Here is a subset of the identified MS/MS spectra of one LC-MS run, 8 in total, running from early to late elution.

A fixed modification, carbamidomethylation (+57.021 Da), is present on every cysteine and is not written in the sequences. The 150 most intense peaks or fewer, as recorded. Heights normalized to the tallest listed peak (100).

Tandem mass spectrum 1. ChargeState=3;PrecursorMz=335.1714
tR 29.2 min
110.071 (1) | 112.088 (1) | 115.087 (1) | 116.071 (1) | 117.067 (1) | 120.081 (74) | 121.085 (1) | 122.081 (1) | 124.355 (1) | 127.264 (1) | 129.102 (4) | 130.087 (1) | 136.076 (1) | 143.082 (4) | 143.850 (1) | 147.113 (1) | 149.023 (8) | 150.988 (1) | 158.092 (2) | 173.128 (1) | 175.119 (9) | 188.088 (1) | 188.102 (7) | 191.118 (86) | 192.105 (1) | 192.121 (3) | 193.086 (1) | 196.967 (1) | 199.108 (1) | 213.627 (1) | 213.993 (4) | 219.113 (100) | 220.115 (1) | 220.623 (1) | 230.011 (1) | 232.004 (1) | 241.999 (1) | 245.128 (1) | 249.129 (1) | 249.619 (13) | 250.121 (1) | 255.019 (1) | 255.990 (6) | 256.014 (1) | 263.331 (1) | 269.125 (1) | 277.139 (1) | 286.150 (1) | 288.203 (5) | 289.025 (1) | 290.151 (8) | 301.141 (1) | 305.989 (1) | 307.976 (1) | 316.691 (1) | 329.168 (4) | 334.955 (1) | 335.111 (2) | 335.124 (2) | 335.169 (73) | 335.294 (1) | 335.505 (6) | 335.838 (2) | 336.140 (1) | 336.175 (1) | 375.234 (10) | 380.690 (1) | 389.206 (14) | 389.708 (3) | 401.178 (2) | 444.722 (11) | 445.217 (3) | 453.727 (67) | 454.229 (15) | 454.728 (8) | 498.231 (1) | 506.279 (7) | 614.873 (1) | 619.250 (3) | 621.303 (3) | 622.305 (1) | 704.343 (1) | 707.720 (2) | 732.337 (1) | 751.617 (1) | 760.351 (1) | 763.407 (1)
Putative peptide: PERDMSLR
Probability correct: 0.99
Identified fragments:
m/z 112.088: immonium R-NH3
m/z 158.092: y_1-NH3
m/z 175.119: y_1
m/z 192.105: b_3++
m/z 199.108: a_2
m/z 245.128: y_4-NH3++
m/z 249.619: b_4++
m/z 250.121: b_4++ M+1
m/z 288.203: y_2
m/z 329.168: precursor-H2O+++
m/z 335.169: precursor+++
m/z 335.505: precursor+++ M+1
m/z 335.838: precursor+++ M+2
m/z 336.175: precursor+++ M+3
m/z 375.234: y_3
m/z 380.690: y_6-NH3++
m/z 389.206: y_6++
m/z 389.708: y_6++ M+1
m/z 401.178: internal ERD
m/z 444.722: y_7-H2O++
m/z 445.217: y_7-NH3++
m/z 453.727: y_7++
m/z 454.229: y_7++ M+1
m/z 454.728: y_7++ M+2
m/z 498.231: b_4
m/z 506.279: y_4
m/z 621.303: y_5
m/z 622.305: y_5 M+1

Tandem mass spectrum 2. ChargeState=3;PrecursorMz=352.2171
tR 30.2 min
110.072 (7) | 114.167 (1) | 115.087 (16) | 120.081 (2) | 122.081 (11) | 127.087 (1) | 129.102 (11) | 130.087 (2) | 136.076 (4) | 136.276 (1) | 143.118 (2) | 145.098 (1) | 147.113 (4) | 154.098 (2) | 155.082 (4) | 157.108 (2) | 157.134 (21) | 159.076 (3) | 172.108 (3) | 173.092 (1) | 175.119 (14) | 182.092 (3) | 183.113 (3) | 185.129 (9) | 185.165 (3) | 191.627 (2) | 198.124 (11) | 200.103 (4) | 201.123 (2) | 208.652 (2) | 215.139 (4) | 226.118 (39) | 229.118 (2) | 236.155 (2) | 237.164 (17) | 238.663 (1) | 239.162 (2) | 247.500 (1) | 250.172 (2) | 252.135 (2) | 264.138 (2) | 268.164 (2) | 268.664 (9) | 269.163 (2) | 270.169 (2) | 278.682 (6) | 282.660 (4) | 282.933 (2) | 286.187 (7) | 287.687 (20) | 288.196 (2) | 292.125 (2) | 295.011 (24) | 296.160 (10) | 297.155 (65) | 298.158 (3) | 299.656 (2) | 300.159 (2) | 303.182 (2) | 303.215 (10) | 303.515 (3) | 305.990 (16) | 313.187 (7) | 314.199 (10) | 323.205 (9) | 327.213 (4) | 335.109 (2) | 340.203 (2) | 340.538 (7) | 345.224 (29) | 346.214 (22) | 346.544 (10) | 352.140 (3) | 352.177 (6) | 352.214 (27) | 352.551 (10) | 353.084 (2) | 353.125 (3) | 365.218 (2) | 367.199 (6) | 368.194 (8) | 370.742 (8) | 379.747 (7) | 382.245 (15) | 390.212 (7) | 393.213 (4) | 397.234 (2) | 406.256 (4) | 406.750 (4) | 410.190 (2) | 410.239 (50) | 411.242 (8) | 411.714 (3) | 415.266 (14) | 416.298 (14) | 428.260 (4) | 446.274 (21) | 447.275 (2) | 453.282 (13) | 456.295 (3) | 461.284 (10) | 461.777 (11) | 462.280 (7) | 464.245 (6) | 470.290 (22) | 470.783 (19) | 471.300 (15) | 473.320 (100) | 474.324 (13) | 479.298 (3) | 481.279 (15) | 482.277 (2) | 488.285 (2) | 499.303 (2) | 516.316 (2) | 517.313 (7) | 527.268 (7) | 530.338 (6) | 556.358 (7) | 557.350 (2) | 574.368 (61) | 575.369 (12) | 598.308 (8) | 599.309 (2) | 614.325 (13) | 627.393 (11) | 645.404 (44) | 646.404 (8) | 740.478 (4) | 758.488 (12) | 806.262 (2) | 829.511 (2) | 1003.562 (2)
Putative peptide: PQALATGIRK
Probability correct: 0.99
Identified fragments:
m/z 129.102: y_1-H2O
m/z 130.087: y_1-NH3
m/z 145.098: internal AT-CO
m/z 147.113: y_1
m/z 155.082: internal AT-H2O
m/z 157.134: internal AL-CO
m/z 159.076: internal TG
m/z 172.108: internal QA-CO
m/z 173.092: internal AT
m/z 185.129: internal AL
m/z 198.124: a_2
m/z 200.103: internal QA
m/z 208.652: y_3++
m/z 226.118: b_2
m/z 237.164: y_4++
m/z 278.682: y_5-H2O++
m/z 286.187: y_2-NH3
m/z 287.687: y_5++
m/z 297.155: b_3
m/z 298.158: b_3 M+1
m/z 303.215: y_2
m/z 313.187: internal QAL
m/z 314.199: y_6-H2O++
m/z 323.205: y_6++
m/z 327.213: internal GIR
m/z 346.214: precursor-H2O+++
m/z 346.544: precursor-NH3+++
m/z 352.214: precursor+++
m/z 352.551: precursor+++ M+1
m/z 370.742: y_7-H2O++
m/z 379.747: y_7++
m/z 382.245: a_4
m/z 393.213: b_4-NH3
m/z 406.750: y_8-NH3++
m/z 410.239: b_4
m/z 411.242: b_4 M+1
m/z 415.266: y_8++
m/z 416.298: y_3
m/z 428.260: internal TGIR
m/z 453.282: a_5
m/z 456.295: y_4-NH3
m/z 470.290: y_9-H2O++
m/z 470.783: y_9-NH3++
m/z 473.320: y_4
m/z 474.324: y_4 M+1
m/z 479.298: y_9++
m/z 481.279: b_5
m/z 556.358: y_5-H2O
m/z 574.368: y_5
m/z 575.369: y_5 M+1
m/z 627.393: y_6-H2O
m/z 645.404: y_6
m/z 646.404: y_6 M+1
m/z 740.478: y_7-H2O
m/z 758.488: y_7

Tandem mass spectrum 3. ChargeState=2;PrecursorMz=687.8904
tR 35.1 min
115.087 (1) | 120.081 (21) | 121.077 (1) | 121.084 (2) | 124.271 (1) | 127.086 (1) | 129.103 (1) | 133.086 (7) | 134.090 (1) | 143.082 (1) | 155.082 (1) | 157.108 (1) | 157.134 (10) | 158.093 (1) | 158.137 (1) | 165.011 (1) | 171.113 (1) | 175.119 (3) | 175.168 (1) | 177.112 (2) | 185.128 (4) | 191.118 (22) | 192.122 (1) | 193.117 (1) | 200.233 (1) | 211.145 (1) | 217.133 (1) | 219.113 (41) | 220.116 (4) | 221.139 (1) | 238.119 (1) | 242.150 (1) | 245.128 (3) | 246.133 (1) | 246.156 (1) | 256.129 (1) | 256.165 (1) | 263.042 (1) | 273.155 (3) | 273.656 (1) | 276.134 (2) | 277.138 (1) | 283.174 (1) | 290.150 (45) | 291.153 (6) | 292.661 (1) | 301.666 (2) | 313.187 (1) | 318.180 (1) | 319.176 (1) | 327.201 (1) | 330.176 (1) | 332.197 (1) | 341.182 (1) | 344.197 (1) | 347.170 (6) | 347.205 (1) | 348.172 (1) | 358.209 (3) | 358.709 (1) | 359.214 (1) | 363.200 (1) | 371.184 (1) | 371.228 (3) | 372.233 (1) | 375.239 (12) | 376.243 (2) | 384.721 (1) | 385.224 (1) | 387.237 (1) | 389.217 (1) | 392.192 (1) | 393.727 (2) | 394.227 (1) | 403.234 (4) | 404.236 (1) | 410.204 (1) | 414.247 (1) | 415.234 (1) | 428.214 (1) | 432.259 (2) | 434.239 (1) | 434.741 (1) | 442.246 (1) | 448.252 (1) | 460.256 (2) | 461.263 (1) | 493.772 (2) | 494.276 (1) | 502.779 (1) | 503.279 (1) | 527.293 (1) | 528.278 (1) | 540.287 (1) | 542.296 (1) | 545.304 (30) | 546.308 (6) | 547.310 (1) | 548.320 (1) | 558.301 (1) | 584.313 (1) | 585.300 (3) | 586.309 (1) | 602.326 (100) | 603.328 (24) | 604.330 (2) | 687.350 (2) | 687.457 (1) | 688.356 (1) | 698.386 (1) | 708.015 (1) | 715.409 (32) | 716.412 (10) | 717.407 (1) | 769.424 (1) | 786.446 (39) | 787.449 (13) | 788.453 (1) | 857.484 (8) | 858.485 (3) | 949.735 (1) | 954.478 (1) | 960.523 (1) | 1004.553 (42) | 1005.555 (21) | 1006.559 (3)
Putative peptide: Q(deam)IKFAAIGPTTAR
Probability correct: 0.95
Identified fragments:
m/z 115.087: internal AA-CO
m/z 120.081: immonium F
m/z 121.084: immonium F M+1
m/z 127.086: internal GP-CO
m/z 143.082: internal AA
m/z 155.082: internal GP
m/z 157.108: y_1-H2O
m/z 157.134: internal AI-CO
m/z 158.093: y_1-NH3
m/z 158.137: internal AI-CO M+1
m/z 171.113: internal IG
m/z 175.119: y_1
m/z 185.128: internal AI
m/z 191.118: internal FA-CO
m/z 192.122: internal FA-CO M+1
m/z 219.113: internal FA
m/z 220.116: internal FA M+1
m/z 238.119: internal GPT-H2O
m/z 242.150: internal AIG
m/z 246.156: y_2
m/z 256.129: internal GPT
m/z 256.165: internal AAI
m/z 290.150: internal FAA
m/z 291.153: internal FAA M+1
m/z 292.661: y_6-H2O++
m/z 301.666: y_6++
m/z 313.187: internal AAIG
m/z 330.176: y_3-NH3
m/z 347.205: y_3
m/z 358.209: y_7++
m/z 358.709: y_7++ M+1
m/z 359.214: y_7++ M+2
m/z 371.228: b_3
m/z 372.233: b_3 M+1
m/z 384.721: y_8-H2O++
m/z 385.224: y_8-H2O++ M+1
m/z 393.727: y_8++
m/z 394.227: y_8++ M+1
m/z 403.234: internal FAAI
m/z 404.236: internal FAAI M+1
m/z 448.252: y_4
m/z 493.772: y_10-H2O++
m/z 494.276: y_10-H2O++ M+1
m/z 502.779: y_10++
m/z 503.279: y_10++ M+1
m/z 527.293: y_5-H2O
m/z 528.278: y_5-NH3
m/z 545.304: y_5
m/z 546.308: y_5 M+1
m/z 547.310: y_5 M+2
m/z 584.313: y_6-H2O
m/z 585.300: y_6-NH3
m/z 602.326: y_6
m/z 603.328: y_6 M+1
m/z 604.330: y_6 M+2
m/z 698.386: y_7-NH3
m/z 715.409: y_7
m/z 716.412: y_7 M+1
m/z 769.424: y_8-NH3
m/z 786.446: y_8
m/z 787.449: y_8 M+1
m/z 788.453: y_8 M+2
m/z 857.484: y_9
m/z 858.485: y_9 M+1
m/z 1004.553: y_10
m/z 1005.555: y_10 M+1
m/z 1006.559: y_10 M+2

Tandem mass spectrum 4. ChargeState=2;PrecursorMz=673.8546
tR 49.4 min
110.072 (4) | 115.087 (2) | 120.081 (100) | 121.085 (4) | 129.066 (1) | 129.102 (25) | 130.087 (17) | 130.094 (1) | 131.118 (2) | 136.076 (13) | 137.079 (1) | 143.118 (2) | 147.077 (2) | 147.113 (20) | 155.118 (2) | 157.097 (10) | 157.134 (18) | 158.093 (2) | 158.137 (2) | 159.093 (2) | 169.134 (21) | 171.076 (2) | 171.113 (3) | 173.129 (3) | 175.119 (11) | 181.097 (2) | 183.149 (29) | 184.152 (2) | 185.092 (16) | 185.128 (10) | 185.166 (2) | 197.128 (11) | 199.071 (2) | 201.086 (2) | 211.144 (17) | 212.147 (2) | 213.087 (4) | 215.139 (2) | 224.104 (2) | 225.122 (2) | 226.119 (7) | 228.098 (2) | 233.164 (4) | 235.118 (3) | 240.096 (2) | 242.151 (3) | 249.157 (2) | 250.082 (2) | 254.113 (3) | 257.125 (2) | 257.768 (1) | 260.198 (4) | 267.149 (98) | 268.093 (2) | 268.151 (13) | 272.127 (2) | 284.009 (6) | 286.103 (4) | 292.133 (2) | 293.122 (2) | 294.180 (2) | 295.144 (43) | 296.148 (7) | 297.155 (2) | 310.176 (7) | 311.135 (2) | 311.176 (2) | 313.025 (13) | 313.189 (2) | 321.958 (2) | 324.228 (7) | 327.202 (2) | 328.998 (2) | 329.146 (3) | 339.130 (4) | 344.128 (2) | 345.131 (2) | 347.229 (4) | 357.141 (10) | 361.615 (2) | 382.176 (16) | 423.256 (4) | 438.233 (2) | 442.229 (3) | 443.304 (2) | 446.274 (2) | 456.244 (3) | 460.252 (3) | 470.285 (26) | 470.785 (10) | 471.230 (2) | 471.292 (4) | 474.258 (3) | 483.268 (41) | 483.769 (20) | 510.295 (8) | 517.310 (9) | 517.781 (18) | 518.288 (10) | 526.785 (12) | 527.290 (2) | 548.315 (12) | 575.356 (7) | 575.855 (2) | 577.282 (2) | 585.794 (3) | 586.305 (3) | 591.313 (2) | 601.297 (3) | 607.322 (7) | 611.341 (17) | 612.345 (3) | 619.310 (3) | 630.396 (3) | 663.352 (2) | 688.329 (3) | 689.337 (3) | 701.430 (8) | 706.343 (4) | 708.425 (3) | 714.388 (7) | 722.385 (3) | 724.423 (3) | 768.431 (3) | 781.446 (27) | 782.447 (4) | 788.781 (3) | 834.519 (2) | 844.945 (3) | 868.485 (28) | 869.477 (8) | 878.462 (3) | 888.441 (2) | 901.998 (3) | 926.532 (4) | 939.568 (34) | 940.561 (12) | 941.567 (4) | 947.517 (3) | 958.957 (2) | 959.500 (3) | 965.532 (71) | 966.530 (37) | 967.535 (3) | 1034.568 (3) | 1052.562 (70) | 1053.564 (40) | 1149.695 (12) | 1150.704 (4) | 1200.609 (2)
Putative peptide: FFSPSGLTYSLK
Probability correct: 0.99
Identified fragments:
m/z 120.081: immonium F
m/z 121.085: immonium F M+1
m/z 129.102: y_1-H2O
m/z 130.087: y_1-NH3
m/z 136.076: immonium Y
m/z 137.079: immonium Y M+1
m/z 143.118: internal GL-CO
m/z 147.113: y_1
m/z 157.097: internal SP-CO
m/z 171.113: internal GL
m/z 185.092: internal SP
m/z 197.128: internal LT-H2O
m/z 215.139: internal LT
m/z 254.113: internal SPS-H2O
m/z 260.198: y_2
m/z 267.149: a_2
m/z 268.151: a_2 M+1
m/z 272.127: internal SPS
m/z 295.144: b_2
m/z 296.148: b_2 M+1
m/z 329.146: internal SPSG
m/z 347.229: y_3
m/z 382.176: b_3
m/z 456.244: internal PSGLT
m/z 483.268: y_9++
m/z 483.769: y_9++ M+1
m/z 510.295: y_4
m/z 517.781: y_10-H2O++
m/z 526.785: y_10++
m/z 527.290: y_10++ M+1
m/z 591.313: y_11-H2O++
m/z 611.341: y_5
m/z 612.345: y_5 M+1
m/z 619.310: internal PSGLTY
m/z 724.423: y_6
m/z 781.446: y_7
m/z 782.447: y_7 M+1
m/z 868.485: y_8
m/z 947.517: y_9-H2O
m/z 965.532: y_9
m/z 966.530: y_9 M+1
m/z 967.535: y_9 M+2
m/z 1052.562: y_10
m/z 1053.564: y_10 M+1

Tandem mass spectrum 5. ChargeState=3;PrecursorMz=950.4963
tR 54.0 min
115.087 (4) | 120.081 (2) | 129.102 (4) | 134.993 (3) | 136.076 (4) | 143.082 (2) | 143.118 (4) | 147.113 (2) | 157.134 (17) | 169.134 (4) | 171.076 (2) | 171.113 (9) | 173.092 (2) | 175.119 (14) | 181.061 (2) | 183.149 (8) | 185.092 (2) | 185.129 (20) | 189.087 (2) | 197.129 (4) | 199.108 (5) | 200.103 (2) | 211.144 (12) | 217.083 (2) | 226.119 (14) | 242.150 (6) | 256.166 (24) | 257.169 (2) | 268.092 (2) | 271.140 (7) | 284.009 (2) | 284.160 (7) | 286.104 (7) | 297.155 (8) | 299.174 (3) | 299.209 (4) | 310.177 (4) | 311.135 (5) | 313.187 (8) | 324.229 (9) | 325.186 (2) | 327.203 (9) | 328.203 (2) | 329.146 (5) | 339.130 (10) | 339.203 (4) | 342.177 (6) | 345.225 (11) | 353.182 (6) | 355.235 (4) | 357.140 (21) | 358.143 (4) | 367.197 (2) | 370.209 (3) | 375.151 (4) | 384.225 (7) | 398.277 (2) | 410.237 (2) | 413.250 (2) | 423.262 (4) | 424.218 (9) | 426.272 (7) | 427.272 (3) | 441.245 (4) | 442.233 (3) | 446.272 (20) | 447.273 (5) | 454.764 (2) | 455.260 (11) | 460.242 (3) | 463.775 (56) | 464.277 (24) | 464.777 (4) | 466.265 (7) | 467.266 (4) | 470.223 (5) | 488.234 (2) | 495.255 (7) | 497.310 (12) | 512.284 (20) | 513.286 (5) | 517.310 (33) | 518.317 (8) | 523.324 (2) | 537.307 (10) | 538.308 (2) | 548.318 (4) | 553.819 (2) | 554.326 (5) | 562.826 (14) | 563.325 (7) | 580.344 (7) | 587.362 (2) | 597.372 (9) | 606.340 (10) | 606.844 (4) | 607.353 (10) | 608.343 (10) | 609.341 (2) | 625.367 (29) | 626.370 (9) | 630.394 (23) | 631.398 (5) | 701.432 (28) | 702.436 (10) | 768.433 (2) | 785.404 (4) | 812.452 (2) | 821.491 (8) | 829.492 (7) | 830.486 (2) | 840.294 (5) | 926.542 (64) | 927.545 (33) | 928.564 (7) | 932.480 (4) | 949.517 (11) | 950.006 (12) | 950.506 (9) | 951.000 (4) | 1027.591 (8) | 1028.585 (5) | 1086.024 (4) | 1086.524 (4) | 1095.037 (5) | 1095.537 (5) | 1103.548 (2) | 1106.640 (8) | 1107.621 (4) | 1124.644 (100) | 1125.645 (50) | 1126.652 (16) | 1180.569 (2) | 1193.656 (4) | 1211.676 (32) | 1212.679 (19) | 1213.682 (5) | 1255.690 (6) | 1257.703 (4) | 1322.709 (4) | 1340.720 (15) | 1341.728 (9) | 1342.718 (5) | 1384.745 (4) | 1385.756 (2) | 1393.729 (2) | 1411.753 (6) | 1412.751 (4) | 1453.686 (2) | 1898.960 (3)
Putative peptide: (ac)-ARALAAQGLPVSCTAESPTPQALATGIR
Probability correct: 0.90
Identified fragments:
m/z 115.087: internal AA-CO
m/z 143.082: internal AA
m/z 143.118: internal GL-CO
m/z 157.134: internal AL-CO
m/z 169.134: internal PV-CO
m/z 171.113: internal GL
m/z 173.092: internal TA
m/z 175.119: y_1
m/z 183.149: internal LP-CO
m/z 185.092: internal SP
m/z 185.129: internal AL
m/z 189.087: internal ES-CO
m/z 197.129: internal PV
m/z 199.108: internal PT
m/z 200.103: internal AQ
m/z 211.144: internal LP
m/z 217.083: internal ES
m/z 226.119: internal PQ
m/z 256.166: internal ALA
m/z 257.169: internal ALA M+1
m/z 271.140: internal AAQ
m/z 284.160: internal PVS
m/z 297.155: internal PQA
m/z 299.174: internal QGL
m/z 313.187: internal QAL
m/z 327.203: internal ALAA
m/z 328.203: internal ALAA M+1
m/z 345.225: y_3
m/z 370.209: internal AQGL
m/z 384.225: internal LAAQ
m/z 410.237: internal PQAL
m/z 424.218: internal PTPQ
m/z 446.272: y_4
m/z 447.273: y_4 M+1
m/z 455.260: y_9-NH3++
m/z 463.775: y_9++
m/z 464.277: y_9++ M+1
m/z 464.777: y_9++ M+2
m/z 495.255: internal PTPQA
m/z 517.310: y_5
m/z 518.317: y_5 M+1
m/z 537.307: b_11-NH3++
m/z 553.819: y_11-H2O++
m/z 562.826: y_11++
m/z 563.325: y_11++ M+1
m/z 606.340: y_12++
m/z 606.844: y_12++ M+1
m/z 608.343: internal PTPQAL
m/z 609.341: internal PTPQAL M+1
m/z 630.394: y_6
m/z 631.398: y_6 M+1
m/z 701.432: y_7
m/z 702.436: y_7 M+1
m/z 829.492: y_8
m/z 926.542: y_9
m/z 927.545: y_9 M+1
m/z 950.506: precursor+++
m/z 1027.591: y_10
m/z 1106.640: y_11-H2O
m/z 1107.621: y_11-NH3
m/z 1124.644: y_11
m/z 1125.645: y_11 M+1
m/z 1126.652: y_11 M+2
m/z 1193.656: y_12-H2O
m/z 1211.676: y_12
m/z 1212.679: y_12 M+1
m/z 1213.682: y_12 M+2
m/z 1322.709: y_13-H2O
m/z 1340.720: y_13
m/z 1341.728: y_13 M+1
m/z 1411.753: y_14
m/z 1412.751: y_14 M+1

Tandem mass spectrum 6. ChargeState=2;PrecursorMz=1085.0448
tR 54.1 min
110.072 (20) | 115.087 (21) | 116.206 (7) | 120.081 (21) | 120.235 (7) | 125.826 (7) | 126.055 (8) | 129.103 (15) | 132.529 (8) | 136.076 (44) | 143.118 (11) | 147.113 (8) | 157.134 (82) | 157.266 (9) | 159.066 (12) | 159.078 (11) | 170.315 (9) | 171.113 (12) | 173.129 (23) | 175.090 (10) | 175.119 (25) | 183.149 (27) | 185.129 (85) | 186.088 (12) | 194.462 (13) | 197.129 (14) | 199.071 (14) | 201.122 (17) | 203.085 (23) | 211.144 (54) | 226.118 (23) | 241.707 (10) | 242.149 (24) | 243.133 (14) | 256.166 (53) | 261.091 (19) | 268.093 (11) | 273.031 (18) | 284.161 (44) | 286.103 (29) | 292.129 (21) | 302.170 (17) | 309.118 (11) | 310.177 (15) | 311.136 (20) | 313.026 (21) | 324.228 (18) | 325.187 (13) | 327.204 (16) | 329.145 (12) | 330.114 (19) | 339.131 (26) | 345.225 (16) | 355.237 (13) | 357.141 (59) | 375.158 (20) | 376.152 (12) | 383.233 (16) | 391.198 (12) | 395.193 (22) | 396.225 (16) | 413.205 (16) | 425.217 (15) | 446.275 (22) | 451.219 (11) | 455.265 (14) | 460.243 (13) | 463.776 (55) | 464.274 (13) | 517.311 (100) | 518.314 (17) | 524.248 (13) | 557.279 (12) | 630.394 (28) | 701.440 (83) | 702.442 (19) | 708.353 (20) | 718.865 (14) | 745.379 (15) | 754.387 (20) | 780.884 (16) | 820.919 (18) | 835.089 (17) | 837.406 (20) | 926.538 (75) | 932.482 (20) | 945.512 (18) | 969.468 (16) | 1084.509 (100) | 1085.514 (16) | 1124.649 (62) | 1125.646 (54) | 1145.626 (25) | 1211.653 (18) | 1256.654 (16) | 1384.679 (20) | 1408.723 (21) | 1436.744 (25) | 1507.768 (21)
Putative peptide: (carb)-GLPVSCTAESPTPQALATGIR
Probability correct: 0.90
Identified fragments:
m/z 175.119: y_1
m/z 256.166: internal ALA
m/z 284.161: internal PVS
m/z 345.225: y_3
m/z 446.275: y_4
m/z 517.311: y_5
m/z 518.314: y_5 M+1
m/z 630.394: y_6
m/z 701.440: y_7
m/z 702.442: y_7 M+1
m/z 926.538: y_9
m/z 1124.649: y_11
m/z 1125.646: y_11 M+1
m/z 1211.653: y_12

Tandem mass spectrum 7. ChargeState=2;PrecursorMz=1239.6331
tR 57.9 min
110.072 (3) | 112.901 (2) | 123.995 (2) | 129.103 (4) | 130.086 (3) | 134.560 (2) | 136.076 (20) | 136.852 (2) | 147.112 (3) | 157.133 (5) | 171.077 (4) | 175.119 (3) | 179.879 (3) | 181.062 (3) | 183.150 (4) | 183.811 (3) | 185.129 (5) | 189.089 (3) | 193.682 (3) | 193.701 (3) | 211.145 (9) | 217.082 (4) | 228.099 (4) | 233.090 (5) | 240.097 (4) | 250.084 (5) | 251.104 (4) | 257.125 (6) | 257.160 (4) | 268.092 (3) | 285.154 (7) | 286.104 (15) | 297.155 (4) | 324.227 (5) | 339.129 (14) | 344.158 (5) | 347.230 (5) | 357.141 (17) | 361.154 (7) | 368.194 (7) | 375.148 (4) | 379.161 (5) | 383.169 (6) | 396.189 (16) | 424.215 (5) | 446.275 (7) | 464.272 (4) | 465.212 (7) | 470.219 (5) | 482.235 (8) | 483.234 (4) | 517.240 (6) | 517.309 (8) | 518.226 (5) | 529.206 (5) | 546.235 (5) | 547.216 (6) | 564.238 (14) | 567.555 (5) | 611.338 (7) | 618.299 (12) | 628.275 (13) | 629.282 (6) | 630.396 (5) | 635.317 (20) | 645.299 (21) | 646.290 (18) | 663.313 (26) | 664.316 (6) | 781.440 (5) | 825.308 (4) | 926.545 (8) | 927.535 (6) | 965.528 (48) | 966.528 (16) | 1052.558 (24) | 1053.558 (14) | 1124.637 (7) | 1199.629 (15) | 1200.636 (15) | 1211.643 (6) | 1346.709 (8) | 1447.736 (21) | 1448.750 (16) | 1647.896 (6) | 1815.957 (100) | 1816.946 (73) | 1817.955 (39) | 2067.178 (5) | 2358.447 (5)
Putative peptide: YSQQGVPASITFFSPSGLTYSLK
Probability correct: 0.99
Identified fragments:
m/z 129.103: y_1-H2O
m/z 130.086: y_1-NH3
m/z 136.076: immonium Y
m/z 147.112: y_1
m/z 233.090: b_2-H2O
m/z 251.104: b_2
m/z 257.125: internal QQ
m/z 285.154: internal QGV
m/z 344.158: internal SQQ
m/z 347.230: y_3
m/z 361.154: b_3-H2O
m/z 379.161: b_3
m/z 396.189: internal TFF
m/z 546.235: b_5-H2O
m/z 547.216: b_5-NH3
m/z 564.238: b_5
m/z 611.338: y_5
m/z 635.317: a_6
m/z 645.299: b_6-H2O
m/z 646.290: b_6-NH3
m/z 663.313: b_6
m/z 664.316: b_6 M+1
m/z 781.440: y_7
m/z 965.528: y_9
m/z 966.528: y_9 M+1
m/z 1052.558: y_10
m/z 1053.558: y_10 M+1
m/z 1199.629: y_11
m/z 1200.636: y_11 M+1
m/z 1346.709: y_12
m/z 1447.736: y_13
m/z 1448.750: y_13 M+1
m/z 1647.896: y_15
m/z 1815.957: y_17
m/z 1816.946: y_17 M+1
m/z 1817.955: y_17 M+2

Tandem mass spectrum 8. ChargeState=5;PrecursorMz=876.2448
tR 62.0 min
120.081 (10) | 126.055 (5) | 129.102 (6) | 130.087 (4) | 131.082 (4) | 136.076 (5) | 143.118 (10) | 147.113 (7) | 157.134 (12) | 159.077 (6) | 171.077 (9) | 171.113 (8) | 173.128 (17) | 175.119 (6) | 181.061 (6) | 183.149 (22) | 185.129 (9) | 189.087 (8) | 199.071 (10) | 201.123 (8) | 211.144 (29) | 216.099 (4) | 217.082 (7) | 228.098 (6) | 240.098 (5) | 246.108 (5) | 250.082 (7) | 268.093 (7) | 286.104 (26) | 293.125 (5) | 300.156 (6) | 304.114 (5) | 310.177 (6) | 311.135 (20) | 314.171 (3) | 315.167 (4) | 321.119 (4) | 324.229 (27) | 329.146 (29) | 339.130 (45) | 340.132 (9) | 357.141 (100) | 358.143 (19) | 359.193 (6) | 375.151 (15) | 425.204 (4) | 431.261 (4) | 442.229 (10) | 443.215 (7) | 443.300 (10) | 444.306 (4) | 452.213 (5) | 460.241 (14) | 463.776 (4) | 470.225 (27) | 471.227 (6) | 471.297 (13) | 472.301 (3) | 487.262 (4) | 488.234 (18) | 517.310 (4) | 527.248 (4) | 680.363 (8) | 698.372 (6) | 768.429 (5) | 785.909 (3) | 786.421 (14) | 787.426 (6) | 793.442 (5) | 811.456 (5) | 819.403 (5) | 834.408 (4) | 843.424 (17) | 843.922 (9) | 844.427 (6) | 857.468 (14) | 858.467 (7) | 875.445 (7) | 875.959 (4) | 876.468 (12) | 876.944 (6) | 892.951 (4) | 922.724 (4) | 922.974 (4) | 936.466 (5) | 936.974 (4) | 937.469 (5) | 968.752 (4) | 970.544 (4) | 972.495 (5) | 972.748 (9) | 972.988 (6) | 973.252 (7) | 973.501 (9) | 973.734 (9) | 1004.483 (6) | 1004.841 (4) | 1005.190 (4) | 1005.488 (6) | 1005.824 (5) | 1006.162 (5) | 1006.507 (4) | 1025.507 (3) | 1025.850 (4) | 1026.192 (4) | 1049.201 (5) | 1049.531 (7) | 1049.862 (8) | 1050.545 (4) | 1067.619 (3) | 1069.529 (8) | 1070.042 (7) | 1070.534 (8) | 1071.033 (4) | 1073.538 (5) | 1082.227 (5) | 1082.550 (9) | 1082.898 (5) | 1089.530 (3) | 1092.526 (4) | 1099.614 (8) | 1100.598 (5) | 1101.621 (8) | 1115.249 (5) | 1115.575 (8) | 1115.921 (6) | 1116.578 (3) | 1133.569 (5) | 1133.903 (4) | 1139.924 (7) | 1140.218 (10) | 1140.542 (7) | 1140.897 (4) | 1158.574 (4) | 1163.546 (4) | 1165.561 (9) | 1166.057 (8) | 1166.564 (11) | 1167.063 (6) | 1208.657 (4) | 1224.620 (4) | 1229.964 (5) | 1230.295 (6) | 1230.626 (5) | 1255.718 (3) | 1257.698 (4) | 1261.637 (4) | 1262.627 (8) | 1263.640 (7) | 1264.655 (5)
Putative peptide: EIIAFSN(deam)RAEDFRKLGCEVLGVSVDSQFTHLAWINTPR
Probability correct: 0.85
Identified fragments:
m/z 120.081: immonium F
m/z 175.119: y_1
m/z 487.262: y_4
m/z 768.429: y_6-H2O
m/z 785.909: y_13++
m/z 786.421: y_6
m/z 787.426: y_6 M+1
m/z 834.408: y_14-H2O++
m/z 843.424: y_14++
m/z 843.922: y_14++ M+1
m/z 844.427: y_14++ M+2
m/z 857.468: y_7
m/z 858.467: y_7 M+1
m/z 892.951: y_15++
m/z 936.466: y_16++
m/z 936.974: y_16++ M+1
m/z 937.469: y_16++ M+2
m/z 970.544: y_8
m/z 1069.529: b_18++
m/z 1208.657: y_10

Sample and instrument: The sample analysed here came from Homo sapiens. Fragmentation technique: HCD.